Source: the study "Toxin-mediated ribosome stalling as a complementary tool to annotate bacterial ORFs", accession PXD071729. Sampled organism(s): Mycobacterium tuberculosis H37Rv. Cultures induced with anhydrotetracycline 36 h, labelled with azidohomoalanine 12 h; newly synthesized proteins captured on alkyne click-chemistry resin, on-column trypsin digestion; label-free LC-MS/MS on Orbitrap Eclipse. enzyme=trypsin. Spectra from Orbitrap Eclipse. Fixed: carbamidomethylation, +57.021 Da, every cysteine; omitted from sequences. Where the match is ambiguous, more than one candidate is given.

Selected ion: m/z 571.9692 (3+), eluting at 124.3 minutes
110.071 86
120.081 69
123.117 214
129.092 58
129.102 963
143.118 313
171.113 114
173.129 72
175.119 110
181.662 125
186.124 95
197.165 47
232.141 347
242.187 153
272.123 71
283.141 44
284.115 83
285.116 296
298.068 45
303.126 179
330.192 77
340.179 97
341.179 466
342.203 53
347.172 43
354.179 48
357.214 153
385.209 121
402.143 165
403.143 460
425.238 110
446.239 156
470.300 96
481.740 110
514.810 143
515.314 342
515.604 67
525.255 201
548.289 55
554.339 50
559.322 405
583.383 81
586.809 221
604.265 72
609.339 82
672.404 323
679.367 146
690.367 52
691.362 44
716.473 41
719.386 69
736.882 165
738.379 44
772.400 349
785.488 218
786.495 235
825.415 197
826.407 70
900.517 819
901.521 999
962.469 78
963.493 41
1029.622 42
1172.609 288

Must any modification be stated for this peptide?
No, none to report.

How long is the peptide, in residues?
Peptide length = 16 residues.

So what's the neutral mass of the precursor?
1712.886 Da = 3 × (m/z − 1.00728).

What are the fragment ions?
{"175.119": "y1", "609.339": "y5", "738.379": "y6", "825.415": "y7", "962.469": "y8", "481.740": "y8++", "1172.609": "y10", "586.809": "y10++", "679.367": "y12++", "736.882": "y13++", "772.400": "y14++", "548.289": "y15+++", "171.113": "b2", "143.118": "a2", "110.071": "immonium H"}

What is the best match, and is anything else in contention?
AVADGKPLHSETGYLR - very high
Probably mixed in: IKDLLIVDGR/2 at m/z 571.35, with y2 232.141, b2 242.187, y3 347.172, b3 357.214, y4 446.239, b4 470.300, y5 559.322, b5 583.383, y6 672.404, y7 785.488, y8 900.517